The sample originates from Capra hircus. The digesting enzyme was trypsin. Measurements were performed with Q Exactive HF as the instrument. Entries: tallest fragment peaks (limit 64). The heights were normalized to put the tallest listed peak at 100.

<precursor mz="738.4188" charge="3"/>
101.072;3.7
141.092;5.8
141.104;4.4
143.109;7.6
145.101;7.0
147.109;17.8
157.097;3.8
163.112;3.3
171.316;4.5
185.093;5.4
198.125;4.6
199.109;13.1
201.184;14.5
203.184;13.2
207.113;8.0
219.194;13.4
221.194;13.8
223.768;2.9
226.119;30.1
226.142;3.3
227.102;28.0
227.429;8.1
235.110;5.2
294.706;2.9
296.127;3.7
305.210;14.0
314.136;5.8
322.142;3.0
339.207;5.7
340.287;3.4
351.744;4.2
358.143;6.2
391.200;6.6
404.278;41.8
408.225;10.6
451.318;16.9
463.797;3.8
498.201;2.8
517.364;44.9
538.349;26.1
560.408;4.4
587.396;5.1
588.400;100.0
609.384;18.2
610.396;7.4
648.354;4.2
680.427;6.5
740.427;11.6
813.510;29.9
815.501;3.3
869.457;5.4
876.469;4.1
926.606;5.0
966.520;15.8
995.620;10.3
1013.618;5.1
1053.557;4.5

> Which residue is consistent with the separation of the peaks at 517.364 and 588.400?
Peak-to-peak difference 71.036; matches alanine (A), residue mass 71.037.

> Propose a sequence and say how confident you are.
{"[iTRAQ8plex]-VLAPQISFSPEMASK[iTRAQ8plex]": 0.99}

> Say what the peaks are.
101.072 immonium Q, 157.097 int SP-CO, 185.093 int SP, 198.125 int PQ-CO, 199.109 int PE-CO, 226.119 int PQ, 227.102 int PE, 305.210 tag ion, 314.136 int SPE, 358.143 int PEM, 404.278 b1, 451.318 y1, 517.364 b2, 538.349 y2, 560.408 a3, 588.400 b3, 609.384 y3, 740.427 y4, 813.510 b5, 869.457 y5, 926.606 b6, 966.520 y6, 995.620 b7-H2O, 1013.618 b7, 1053.557 y7